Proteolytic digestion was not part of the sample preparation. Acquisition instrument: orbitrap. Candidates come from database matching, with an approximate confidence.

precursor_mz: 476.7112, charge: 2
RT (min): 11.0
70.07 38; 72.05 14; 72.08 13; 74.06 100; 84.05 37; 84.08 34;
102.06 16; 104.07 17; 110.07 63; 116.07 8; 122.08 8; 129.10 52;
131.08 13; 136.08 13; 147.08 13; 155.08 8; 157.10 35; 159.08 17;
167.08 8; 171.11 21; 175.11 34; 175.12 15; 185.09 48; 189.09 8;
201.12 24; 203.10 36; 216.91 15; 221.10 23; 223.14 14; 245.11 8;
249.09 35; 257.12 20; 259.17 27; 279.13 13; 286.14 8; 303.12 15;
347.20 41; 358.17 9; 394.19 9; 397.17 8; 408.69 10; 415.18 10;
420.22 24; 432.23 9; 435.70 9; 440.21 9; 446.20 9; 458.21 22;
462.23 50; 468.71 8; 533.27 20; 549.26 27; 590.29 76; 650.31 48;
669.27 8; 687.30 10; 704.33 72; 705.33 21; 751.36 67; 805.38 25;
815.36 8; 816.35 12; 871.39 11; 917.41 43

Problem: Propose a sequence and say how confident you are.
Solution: M[Oxidation]TNGADTAR
Probability correct: 99%
Alternatives: none

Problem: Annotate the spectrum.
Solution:
y1 175.12
y3 347.20
y4 462.23
y5 533.27
y6 590.29
y7 704.33
y8 805.38
b2 249.09
y7-NH3 687.30
y8-H2O++ 394.19
b2-CH4SO 185.09
a2 221.10
imm(T) 74.06

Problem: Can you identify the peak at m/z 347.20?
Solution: Ion: y3. m/z: 347.20. Corresponds to the last 3 residues (TAR), charge 1+.

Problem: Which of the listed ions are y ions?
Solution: y1, y3, y4, y5, y6, y7 and y8.